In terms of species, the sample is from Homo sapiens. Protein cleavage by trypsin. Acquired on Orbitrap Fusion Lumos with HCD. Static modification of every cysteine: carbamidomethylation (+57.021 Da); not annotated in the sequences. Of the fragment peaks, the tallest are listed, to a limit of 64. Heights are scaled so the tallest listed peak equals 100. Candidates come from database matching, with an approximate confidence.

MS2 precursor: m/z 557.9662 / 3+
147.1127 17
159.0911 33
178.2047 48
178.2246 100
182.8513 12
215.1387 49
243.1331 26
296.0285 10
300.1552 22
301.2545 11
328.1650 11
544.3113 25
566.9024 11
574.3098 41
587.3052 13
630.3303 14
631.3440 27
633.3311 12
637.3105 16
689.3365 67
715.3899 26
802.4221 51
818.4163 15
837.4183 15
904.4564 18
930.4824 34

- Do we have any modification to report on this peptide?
  Yes; a diglycine remnant of ubiquitin on K6.

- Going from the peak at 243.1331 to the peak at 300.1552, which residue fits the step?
  The spacing of 57.0221 matches glycine (G), whose residue mass is 57.0215.

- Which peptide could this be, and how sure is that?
  - LEGLSK[GG]QLDWNVR, secure, 99%

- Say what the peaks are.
  159.09 -> W immonium; 215.14 -> a2+; 243.13 -> b2+; 300.16 -> b3+; 574.31 -> y4+; 630.33 -> y9++; 689.34 -> y5+; 715.39 -> y11++; 802.42 -> y6+; 930.48 -> y7+

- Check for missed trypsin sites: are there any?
  Count: 0.

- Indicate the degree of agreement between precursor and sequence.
  Theoretical m/z = 557.9653, thus error = +1.6 ppm.

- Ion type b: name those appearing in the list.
  b2 and b3.